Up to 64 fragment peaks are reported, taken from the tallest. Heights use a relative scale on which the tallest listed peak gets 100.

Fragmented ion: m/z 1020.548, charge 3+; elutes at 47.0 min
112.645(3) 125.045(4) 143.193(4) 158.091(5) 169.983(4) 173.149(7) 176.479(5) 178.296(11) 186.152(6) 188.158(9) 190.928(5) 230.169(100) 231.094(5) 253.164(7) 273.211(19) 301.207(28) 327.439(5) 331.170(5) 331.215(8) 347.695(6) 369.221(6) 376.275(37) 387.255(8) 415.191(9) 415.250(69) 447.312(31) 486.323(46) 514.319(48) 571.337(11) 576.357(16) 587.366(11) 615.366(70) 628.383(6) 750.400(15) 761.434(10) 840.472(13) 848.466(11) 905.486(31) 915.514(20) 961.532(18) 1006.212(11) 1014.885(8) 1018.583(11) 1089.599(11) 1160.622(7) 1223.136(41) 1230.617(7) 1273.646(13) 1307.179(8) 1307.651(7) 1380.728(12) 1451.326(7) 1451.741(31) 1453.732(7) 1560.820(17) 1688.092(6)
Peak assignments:
mz,ion
230.169,intact tag
273.211,a1+
301.207,b1+
376.275,y1+
387.255,a2+
415.250,b2+
447.312,y2+
486.323,a3+
514.319,b3+
576.357,y3+
587.366,a4+
615.366,b4+
750.400,b12++
761.434,y5+
840.472,b6+
848.466,y6+
905.486,y7+
915.514,y16++
1014.885,parent-NH3+++
1018.583,y8+
1089.599,y9+
1223.136,y22++
1230.617,b10+
1273.646,y23++
1307.179,b24++
1560.820,y14+
Leading candidate: [TMT6plex]-ANVTPQSSSELRPTTTAALGSGQEAK[TMT6plex]
Match confidence: 0.99
Modifications: a TMT 6/10/11-plex tag on the N-terminus and a TMT 6/10/11-plex tag on K26
Calculated mass: 3058.6301 Da
Matched intensity: 75%
Bond coverage: 15 of 25
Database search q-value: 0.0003
Species: Mus musculus
Order not fixed by the main ion series: P5-Q6, S7-E10, L11-R12, P13-A17, G22-Q23

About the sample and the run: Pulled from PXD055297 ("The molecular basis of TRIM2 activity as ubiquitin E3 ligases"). The study's record names Homo sapiens and Mus musculus. The sample: method: TMT isobaric labelling, high pH reversed-phase fractionation, nanoLC-MS/MS DDA; fraction: fraction 10. enzyme=trypsin. Fragmented by HCD.